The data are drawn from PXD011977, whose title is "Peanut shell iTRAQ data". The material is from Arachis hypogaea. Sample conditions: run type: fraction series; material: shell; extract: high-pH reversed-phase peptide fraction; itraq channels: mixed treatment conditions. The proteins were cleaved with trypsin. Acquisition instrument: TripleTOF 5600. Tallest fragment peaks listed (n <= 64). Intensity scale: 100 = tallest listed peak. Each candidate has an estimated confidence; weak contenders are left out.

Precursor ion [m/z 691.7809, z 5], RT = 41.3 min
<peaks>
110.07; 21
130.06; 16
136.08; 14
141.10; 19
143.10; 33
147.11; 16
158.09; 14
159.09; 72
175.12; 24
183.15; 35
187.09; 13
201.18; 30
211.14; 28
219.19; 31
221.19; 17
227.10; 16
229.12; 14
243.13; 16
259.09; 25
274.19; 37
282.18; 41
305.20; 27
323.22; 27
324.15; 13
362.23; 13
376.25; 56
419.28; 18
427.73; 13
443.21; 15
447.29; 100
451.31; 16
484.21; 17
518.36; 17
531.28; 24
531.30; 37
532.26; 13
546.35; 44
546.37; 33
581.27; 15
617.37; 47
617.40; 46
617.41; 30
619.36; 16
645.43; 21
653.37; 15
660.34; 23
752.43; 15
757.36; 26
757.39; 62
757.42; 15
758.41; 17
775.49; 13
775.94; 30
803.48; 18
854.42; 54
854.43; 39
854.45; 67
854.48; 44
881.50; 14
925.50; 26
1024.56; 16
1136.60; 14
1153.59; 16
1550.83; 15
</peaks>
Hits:
* (+304.21)-AAVAWEEGK(+304.21)PLAIEEVEVAPPEAGEVR - 99%
Chemical formula: C141[13C]14H248N38[15N]2O48; Mass error: +2.2 ppm; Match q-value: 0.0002; Order not fixed by the main ion series: E6-K9, P10-V16, V18-A19, A23-E25
Peak labels:
447.29,b2+
159.09,imm W
757.39,y7+
376.25,b1+
617.40,b4+
546.35,b3+
282.18,PLA internal
854.43,y8+
274.19,y2+
775.94,b9++
175.12,y1+
531.28,y5+
660.34,y6+
803.48,b5+
518.36,a3+
1024.56,y10+
1153.59,y11+
443.21,AIEE internal